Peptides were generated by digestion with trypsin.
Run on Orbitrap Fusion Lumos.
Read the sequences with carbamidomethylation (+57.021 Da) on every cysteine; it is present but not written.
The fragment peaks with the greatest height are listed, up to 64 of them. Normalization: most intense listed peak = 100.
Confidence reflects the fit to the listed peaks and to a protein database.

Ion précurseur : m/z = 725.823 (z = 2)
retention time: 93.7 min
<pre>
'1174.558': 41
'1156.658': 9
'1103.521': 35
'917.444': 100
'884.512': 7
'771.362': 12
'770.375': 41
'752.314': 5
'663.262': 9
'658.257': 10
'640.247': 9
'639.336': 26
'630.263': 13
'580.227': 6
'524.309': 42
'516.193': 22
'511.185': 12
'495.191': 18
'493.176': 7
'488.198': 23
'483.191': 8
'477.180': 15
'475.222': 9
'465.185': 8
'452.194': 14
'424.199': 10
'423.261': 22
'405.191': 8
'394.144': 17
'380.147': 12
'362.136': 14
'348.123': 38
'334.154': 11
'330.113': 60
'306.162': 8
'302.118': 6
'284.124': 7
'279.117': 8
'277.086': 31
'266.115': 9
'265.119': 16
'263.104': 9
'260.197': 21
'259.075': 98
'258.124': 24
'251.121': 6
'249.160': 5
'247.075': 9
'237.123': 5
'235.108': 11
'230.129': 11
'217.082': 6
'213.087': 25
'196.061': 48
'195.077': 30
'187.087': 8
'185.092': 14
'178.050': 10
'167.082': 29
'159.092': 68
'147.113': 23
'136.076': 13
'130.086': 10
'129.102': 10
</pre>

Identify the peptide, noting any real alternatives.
{"EM[+15.9949]AWFMDTYIK": 0.99}

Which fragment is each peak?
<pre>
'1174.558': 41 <y9>
'1156.658': 9 <?>
'1103.521': 35 <y8>
'917.444': 100 <y7>
'884.512': 7 <?>
'771.362': 12 <?>
'770.375': 41 <y6>
'752.314': 5 <?>
'663.262': 9 <b5-H2O>
'658.257': 10 <?>
'640.247': 9 <?>
'639.336': 26 <y5>
'630.263': 13 <?>
'580.227': 6 <WFMD internal>
'524.309': 42 <y4>
'516.193': 22 <b4-H2O>
'511.185': 12 <MDTY internal>
'495.191': 18 <FMDT internal>
'493.176': 7 <?>
'488.198': 23 <?>
'483.191': 8 <?>
'477.180': 15 <?>
'475.222': 9 <?>
'465.185': 8 <?>
'452.194': 14 <?>
'424.199': 10 <?>
'423.261': 22 <y3>
'405.191': 8 <AWF internal>
'394.144': 17 <FMD internal>
'380.147': 12 <DTY internal>
'362.136': 14 <DTY-H2O internal>
'348.123': 38 <b3>
'334.154': 11 <WF internal>
'330.113': 60 <b3-H2O>
'306.162': 8 <WF-CO internal>
'302.118': 6 <?>
'284.124': 7 <b3-CH4SO>
'279.117': 8 <FM internal>
'277.086': 31 <b2>
'266.115': 9 <?>
'265.119': 16 <TY internal>
'263.104': 9 <?>
'260.197': 21 <y2>
'259.075': 98 <b2-H2O>
'258.124': 24 <AW internal>
'251.121': 6 <FM-CO internal>
'249.160': 5 <?>
'247.075': 9 <MD internal>
'237.123': 5 <TY-CO internal>
'235.108': 11 <?>
'230.129': 11 <AW-CO internal>
'217.082': 6 <DT internal>
'213.087': 25 <b2-CH4SO>
'196.061': 48 <?>
'195.077': 30 <?>
'187.087': 8 <?>
'185.092': 14 <?>
'178.050': 10 <?>
'167.082': 29 <?>
'159.092': 68 <imm. W>
'147.113': 23 <y1>
'136.076': 13 <imm. Y>
'130.086': 10 <y1-NH3>
'129.102': 10 <y1-H2O>
</pre>

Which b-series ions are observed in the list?
b2 and b3.

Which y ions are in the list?
y1, y2, y3, y4, y5, y6, y7, y8 and y9.

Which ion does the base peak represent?
m/z 917.444, ion y7, the last 7 residues (FMDTYIK), charge 1+.